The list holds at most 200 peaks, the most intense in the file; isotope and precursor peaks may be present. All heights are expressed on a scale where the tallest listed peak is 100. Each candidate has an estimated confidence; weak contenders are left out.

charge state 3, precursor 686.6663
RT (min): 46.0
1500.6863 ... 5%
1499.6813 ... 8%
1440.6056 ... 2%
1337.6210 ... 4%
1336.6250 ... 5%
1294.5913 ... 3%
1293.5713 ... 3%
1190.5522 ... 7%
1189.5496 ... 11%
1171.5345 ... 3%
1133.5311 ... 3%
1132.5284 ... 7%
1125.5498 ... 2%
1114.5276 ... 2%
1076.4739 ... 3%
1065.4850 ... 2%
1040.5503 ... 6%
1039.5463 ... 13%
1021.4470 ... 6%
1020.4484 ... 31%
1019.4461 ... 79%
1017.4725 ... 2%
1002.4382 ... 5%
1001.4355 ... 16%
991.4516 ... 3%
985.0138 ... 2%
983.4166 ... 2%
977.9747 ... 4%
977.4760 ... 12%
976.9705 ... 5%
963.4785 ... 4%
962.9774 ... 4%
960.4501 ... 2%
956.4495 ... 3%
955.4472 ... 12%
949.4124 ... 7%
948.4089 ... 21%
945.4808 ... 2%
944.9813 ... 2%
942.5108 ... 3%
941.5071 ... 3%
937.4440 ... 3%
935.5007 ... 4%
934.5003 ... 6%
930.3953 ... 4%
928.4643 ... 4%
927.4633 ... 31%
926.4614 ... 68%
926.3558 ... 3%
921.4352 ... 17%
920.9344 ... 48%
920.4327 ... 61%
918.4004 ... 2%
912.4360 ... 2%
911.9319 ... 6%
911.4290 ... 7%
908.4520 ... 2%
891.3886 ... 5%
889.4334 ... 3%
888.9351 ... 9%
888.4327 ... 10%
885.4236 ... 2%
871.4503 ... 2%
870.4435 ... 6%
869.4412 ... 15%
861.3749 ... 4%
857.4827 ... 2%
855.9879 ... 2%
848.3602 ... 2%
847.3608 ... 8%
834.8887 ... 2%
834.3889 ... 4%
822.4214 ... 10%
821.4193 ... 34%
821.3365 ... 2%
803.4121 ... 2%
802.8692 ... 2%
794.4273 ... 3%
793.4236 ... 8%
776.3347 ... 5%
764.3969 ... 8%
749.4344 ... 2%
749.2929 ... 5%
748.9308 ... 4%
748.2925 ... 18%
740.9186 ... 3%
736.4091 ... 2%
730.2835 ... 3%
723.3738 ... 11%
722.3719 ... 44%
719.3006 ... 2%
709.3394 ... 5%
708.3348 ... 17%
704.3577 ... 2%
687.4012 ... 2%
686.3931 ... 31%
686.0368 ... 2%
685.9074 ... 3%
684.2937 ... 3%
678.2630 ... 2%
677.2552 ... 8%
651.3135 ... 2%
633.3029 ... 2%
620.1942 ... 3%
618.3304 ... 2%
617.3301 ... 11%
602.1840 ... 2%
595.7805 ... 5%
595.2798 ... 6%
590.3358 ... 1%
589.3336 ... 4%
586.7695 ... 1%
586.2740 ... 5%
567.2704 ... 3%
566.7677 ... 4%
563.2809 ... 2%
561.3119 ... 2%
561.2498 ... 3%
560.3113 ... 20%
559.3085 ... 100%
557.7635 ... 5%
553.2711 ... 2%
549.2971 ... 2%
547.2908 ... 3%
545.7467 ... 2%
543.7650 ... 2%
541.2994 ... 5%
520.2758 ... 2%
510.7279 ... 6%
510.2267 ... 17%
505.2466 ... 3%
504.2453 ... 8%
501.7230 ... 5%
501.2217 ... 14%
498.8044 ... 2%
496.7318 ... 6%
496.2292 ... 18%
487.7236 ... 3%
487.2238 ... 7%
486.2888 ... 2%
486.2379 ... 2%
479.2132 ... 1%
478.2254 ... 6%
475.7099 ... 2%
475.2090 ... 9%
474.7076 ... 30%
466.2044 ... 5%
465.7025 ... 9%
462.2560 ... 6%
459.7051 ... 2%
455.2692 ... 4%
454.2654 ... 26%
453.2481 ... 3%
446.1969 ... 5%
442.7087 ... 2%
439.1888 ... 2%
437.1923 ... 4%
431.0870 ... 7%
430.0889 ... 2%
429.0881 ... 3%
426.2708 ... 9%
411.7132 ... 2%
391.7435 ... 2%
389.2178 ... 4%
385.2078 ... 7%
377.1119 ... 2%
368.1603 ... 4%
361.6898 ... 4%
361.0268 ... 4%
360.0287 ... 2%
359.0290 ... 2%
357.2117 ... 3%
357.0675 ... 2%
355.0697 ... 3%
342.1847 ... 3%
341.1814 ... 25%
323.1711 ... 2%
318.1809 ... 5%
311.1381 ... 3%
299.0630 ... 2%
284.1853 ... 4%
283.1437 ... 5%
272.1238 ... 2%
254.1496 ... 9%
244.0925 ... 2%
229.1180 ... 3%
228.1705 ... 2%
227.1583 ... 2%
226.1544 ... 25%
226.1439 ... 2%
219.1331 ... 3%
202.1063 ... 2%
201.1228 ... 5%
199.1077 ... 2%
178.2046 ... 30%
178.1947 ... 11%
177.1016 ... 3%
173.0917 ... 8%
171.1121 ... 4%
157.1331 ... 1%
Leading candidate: ATVKM[Oxidation]GGDDGALGFYPKDIS, very high
Modified residues: oxidation on M5 | Error: -0.2 ppm | Cleavages seen: 12 of 19 | Measured neutral mass: 2056.977 Da | Order not shown by the fragments: A1-T2, V3-M5, G6-D9, K17-D18
Fragment matches:
559.31  y(5)
1019.45  b(11)
926.46  y(8)
920.43  b(18)++
920.93  b(18)++ isotope
722.37  y(6)
1020.45  b(11) isotope
927.46  y(8) isotope
474.71  b(10)++
454.27  internal PKDI
341.18  internal PKD
226.15  internal PK
948.41  b(10)
560.31  y(5) isotope
921.44  b(18)++ 2nd isotope
510.23  b(11)++
1001.44  b(11)-H2O
869.44  y(7)
501.22  b(11)-H2O++
1039.55  y(9)
955.45  b(11)-CH4SO
1189.55  b(13)
723.37  y(6) isotope
254.15  b(3)-H2O
475.21  b(10)++ isotope
465.70  b(10)-H2O++
504.25  internal YPKD
1499.68  b(15)
173.09  b(2)
1132.53  b(12)
949.41  b(10) isotope
911.43  b(18)-H2O++
1190.55  b(13) isotope
1021.45  b(11) 2nd isotope
911.93  b(18)-H2O++ isotope
870.44  y(7) isotope
510.73  b(11)++ isotope
595.28  b(13)++
1040.55  y(9) isotope
462.26  y(4)
595.78  b(13)++ isotope
1002.44  b(11)-H2O isotope
1336.63  b(14)
201.12  y(2)-H2O
586.27  b(13)-H2O++
541.30  y(5)-H2O
446.20  b(9)++
891.39  b(9)
466.20  b(10)-H2O++ isotope
976.97  b(19)++
283.14  internal FY-CO
501.72  b(11)-H2O++ isotope
1500.69  b(15) isotope
557.76  b(12)-H2O++
318.18  internal LGF
566.77  b(12)++
171.11  internal LG
437.19  b(9)-H2O++
1337.62  b(14) isotope
930.40  b(10)-H2O
368.16  internal GFY
361.69  y(6)++
928.46  y(8) 2nd isotope
389.22  internal YPK
455.27  internal PKDI isotope
956.45  b(11)-CH4SO isotope
1133.53  b(12) isotope
991.45  a(11)
342.18  internal PKD isotope
505.25  internal YPKD isotope
357.21  internal KDI
311.14  internal FY
219.13  y(2)
1171.53  b(13)-H2O
567.27  b(12)++ isotope
547.29  b(5)
229.12  internal DI
871.45  y(7) 2nd isotope
244.09  internal DGA
520.28  y(9)++
912.44  b(18)-H2O++ 2nd isotope
475.71  b(10)++ 2nd isotope
228.17  internal VK
908.45  y(8)-H2O
1125.55  b(13)-CH4SO
561.31  y(5) 2nd isotope
227.16  internal PK isotope
704.36  y(6)-H2O
1114.53  b(12)-H2O
633.30  y(12)-NH3++
377.11  internal M[Oxidation]GGD

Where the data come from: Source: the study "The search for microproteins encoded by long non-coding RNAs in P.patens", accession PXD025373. Organism: Physcomitrium patens. Recorded for this sample: material: gametophore; extract: endogenous peptides. Was there a digestion step? No, the peptides were measured without protease treatment. MS/MS on Q Exactive HF, fragmentation by HCD.